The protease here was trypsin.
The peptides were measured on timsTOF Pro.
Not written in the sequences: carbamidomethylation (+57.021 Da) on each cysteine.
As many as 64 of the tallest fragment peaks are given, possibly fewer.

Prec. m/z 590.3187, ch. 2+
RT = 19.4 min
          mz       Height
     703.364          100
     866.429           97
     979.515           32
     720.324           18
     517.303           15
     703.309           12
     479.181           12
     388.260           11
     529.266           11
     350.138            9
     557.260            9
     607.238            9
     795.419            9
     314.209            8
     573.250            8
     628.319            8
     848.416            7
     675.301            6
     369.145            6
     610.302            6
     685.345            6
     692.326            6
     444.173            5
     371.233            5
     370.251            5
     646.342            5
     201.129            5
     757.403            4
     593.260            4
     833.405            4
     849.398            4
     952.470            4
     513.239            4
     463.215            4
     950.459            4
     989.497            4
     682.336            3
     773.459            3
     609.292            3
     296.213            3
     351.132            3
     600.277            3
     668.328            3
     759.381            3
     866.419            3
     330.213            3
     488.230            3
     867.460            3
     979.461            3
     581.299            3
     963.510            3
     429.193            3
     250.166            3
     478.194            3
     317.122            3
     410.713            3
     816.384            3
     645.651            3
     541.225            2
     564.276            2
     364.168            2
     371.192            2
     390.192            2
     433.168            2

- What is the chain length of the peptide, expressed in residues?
  10 residues in total.

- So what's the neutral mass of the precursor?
  Evaluating 2 × (m/z − 1.00728) gives 1178.623 Da.

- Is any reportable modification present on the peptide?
  No.

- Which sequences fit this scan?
  * SLLYGEEQLK [99%]

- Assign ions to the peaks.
  388.260  y3 +QLK
517.303  y4 +E
646.342  y5 +E
703.364  y6 +G
866.429  y7 +Y
979.515  y8 +L
314.209  b3 +SLL
371.233  y3-NH3
685.345  y6-H2O
848.416  y7-H2O
849.398  y7-NH3
350.138  int. YGE
371.192  int. EQL
444.173  int. GEEQ
479.181  int. YGEE